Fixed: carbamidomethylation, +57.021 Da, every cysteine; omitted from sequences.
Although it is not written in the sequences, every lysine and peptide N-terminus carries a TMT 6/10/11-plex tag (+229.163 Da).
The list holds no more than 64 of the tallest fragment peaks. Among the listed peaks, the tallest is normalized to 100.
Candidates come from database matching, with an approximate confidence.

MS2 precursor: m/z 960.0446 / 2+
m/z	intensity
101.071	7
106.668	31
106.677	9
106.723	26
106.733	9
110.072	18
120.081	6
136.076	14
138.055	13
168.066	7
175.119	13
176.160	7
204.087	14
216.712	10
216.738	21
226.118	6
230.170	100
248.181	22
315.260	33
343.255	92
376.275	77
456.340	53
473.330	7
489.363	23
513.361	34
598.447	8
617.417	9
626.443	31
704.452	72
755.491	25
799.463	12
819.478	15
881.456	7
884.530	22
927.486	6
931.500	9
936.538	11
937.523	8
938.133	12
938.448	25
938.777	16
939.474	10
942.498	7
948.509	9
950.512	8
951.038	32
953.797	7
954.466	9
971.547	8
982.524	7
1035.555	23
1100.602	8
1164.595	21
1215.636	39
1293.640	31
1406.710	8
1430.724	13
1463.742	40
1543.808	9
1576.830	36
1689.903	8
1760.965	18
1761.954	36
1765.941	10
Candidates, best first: {"IIGIEESEDSQLK": 0.50, "ILGIEESEDSQLK": 0.50}
Measured neutral mass: 1918.075 Da
What each peak is (best match):
  101.07 Q immonium
  230.17 cleaved tag
  315.26 a1+
  343.26 b1+
  376.28 y1+
  456.34 b2+
  489.36 y2+
  513.36 b3+
  598.45 a4+
  617.42 y3+
  626.44 b4+
  704.45 y4+
  755.49 b5+
  819.48 y5+
  884.53 b6+
  931.50 y6-NH3+
  951.04 precursor-H2O++
  1035.56 y7+
  1100.60 b8+
  1164.60 y8+
  1215.64 b9+
  1293.64 y9+
  1406.71 y10+
  1430.72 b11+
  1463.74 y11+
  1543.81 b12+
  1576.83 y12+

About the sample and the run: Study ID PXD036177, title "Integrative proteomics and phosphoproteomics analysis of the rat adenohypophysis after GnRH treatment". Taxon: Rattus norvegicus. The sample: material: adenohypophysis; multiplexed conditions: negative control and GnRH (gonadorelin) treated. Digestion of the proteins employed trypsin. MS2 spectra: HCD, acquired on Q Exactive HF.